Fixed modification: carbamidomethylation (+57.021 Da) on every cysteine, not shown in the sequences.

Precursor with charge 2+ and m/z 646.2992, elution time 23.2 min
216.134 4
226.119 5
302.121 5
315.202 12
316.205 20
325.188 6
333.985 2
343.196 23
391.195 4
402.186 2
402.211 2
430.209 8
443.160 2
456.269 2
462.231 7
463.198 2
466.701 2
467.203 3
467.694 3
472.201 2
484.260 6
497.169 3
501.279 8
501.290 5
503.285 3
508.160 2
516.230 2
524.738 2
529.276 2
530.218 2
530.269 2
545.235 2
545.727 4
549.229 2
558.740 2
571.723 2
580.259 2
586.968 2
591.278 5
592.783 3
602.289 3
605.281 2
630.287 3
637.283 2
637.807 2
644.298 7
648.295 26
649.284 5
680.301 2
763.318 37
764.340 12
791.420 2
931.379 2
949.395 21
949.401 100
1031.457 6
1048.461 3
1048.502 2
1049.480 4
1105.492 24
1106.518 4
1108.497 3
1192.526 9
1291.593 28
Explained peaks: 391.195 y3 +ESR | 462.231 y4 +A | 591.278 y5 +E | 648.295 y6 +G | 763.318 y7 +D | 949.401 y8 +W | 1048.461 y9 +V | 524.738 y9++ | 1105.492 y10 +G | 1192.526 y11 +S | 343.196 b4 | 529.276 b5 +W | 644.298 b6 +D | 630.287 y6-H2O | 931.379 y8-H2O | 1031.457 y9-NH3 | 516.230 y9-NH3++ | 226.119 b3-H2O | 325.188 b4-H2O | 216.134 a3 | 315.202 a4 | 501.279 a5 | 637.283 p-H2O++ | 1291.593 p | 430.209 int SGVW
Assignment: VSGVWDGEAESR
Assignment confidence: 0.99
Formula: C54H82N16O21 | Theoretical neutral mass: 1290.5840 Da | Backbone bonds with an ion: 9 of 11 | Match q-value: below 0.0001 | Protein's organism: Caulobacter vibrioides | Precursor neutral mass: 1290.584 Da | Order not fixed by the main ion series: E10-R12

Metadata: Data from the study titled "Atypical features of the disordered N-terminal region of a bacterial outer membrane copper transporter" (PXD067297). The sample was sourced from Caulobacter vibrioides NA1000. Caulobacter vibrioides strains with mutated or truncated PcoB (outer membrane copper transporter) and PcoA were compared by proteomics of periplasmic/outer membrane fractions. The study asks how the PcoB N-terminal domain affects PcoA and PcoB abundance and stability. Experimental condition: strain: NA1000; medium: PYE. Proteolytic enzyme: trypsin. Instrument for these spectra: timsTOF Pro.